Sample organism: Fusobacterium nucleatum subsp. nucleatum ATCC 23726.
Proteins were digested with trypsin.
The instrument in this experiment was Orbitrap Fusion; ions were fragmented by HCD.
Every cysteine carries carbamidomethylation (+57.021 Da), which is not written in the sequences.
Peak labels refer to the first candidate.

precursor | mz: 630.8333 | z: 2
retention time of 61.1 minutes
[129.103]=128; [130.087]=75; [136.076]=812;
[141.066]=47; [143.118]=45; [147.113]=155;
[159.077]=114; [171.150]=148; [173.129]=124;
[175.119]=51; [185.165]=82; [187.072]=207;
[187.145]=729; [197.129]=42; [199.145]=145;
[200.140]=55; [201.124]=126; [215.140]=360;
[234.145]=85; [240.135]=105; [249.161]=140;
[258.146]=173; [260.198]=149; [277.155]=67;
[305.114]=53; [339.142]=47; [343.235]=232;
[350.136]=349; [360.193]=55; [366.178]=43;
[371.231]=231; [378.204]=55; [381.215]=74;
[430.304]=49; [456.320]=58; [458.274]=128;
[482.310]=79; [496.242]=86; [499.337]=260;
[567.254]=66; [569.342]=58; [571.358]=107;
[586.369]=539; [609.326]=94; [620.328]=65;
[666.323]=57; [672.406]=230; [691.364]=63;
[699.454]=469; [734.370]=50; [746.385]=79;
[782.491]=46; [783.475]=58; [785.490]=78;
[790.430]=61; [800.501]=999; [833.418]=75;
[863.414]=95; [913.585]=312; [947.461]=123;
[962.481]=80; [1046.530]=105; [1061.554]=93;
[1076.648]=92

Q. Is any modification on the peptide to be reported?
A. Negative.

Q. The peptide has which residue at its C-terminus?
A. Residue: lysine (K).

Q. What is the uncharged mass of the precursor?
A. 1259.652 Da; that is (m/z − 1.00728) times 2.

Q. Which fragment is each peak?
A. 187.15 (a2), 215.14 (b2), 350.14 (DFS internal), 147.11 (y1), 129.10 (y1-H2O), 947.46 (y8), 1046.53 (y9), 609.33 (y5), 496.24 (y4), 234.15 (y2), 746.39 (y6), 833.42 (y7), 130.09 (y1-NH3), 381.22 (y3), 339.14 (NSH internal), 366.18 (HLD internal), 197.13 (b2-H2O)

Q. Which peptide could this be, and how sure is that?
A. TLVNSHLDFSK (very strong, 99%)

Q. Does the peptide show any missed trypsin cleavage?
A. None were missed.

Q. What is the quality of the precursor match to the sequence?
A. The calculated m/z equals 630.8328; accordingly, the error equals +0.8 ppm.